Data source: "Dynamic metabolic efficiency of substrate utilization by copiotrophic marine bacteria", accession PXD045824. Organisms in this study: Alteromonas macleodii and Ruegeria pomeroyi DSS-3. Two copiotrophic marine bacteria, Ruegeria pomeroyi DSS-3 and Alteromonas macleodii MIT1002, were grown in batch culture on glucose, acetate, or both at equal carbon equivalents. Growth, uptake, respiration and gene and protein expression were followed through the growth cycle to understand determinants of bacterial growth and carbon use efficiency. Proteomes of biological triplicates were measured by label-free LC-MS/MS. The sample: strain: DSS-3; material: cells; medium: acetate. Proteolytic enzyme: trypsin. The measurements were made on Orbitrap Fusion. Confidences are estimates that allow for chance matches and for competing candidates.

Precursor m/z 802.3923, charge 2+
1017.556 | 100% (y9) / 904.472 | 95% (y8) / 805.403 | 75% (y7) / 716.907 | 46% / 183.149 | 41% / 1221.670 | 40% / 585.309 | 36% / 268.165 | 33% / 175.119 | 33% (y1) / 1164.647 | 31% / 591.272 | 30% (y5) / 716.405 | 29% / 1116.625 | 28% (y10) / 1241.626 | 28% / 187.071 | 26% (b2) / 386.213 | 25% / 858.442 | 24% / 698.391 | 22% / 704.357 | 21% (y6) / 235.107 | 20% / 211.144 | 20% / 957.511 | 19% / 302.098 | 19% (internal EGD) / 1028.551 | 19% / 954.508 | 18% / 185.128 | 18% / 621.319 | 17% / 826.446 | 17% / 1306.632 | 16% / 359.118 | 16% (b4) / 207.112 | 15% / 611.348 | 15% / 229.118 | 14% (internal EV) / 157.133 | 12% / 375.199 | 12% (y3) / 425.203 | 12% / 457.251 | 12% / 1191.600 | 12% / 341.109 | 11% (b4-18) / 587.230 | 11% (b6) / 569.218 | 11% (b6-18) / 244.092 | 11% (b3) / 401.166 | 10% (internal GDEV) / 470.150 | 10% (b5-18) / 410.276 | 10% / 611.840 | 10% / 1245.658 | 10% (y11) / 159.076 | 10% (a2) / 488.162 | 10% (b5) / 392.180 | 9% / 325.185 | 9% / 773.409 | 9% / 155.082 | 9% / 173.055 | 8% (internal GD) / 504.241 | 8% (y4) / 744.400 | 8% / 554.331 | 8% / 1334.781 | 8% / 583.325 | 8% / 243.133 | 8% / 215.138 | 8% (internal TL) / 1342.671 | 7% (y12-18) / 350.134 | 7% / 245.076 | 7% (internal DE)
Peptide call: GEGDEVIVTLSEAER
Confidence: 99%
Monoisotopic mass: 1602.7737 Da | Precursor error: -2.3 ppm | Matched intensity: 46% | Observed mass: 1602.770 Da